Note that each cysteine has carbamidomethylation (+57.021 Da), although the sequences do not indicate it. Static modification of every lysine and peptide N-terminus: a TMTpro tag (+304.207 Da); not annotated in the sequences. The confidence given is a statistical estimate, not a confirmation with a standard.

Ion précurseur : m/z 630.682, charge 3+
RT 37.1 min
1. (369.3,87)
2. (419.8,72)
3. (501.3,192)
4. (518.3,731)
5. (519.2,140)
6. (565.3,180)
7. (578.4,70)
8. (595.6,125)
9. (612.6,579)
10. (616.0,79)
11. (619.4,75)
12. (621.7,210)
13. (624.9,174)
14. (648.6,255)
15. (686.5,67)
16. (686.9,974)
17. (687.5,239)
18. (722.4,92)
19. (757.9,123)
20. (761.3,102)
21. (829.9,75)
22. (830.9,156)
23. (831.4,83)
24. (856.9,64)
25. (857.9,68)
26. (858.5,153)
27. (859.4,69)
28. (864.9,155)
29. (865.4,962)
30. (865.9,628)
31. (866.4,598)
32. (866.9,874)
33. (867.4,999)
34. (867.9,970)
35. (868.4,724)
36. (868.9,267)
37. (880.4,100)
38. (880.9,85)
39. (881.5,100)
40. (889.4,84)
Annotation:
y5 518.3
y7 761.3
y8 889.4
b1²⁺ 369.3
b2²⁺ 419.8
b4²⁺ 565.3
b6²⁺ 686.9
b7²⁺ 722.4
b8²⁺ 757.9
b10²⁺ 858.5
b3²⁺ or y5-NH3 501.3
precursor-H2O³⁺ 624.9
y5+i 519.2
Likeliest peptide: KTYQQDAANSR (prob. 0.99)
Chemical formula: C68[13C]14H134N20[15N]4O26
Calculated mass: 1889.0252 Da
Matched intensity: 26%
Bonds covered: 8 of 10
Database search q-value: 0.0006
Residues the ladder does not order: Q5-D6, N9-S10

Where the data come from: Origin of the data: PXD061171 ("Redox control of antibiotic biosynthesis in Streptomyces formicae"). Source organism: Streptomyces formicae. The proteins had been digested by trypsin. MS/MS on Orbitrap Eclipse, fragmentation by CID. Fragments were measured at unit resolution, so match them within 0.5 m/z.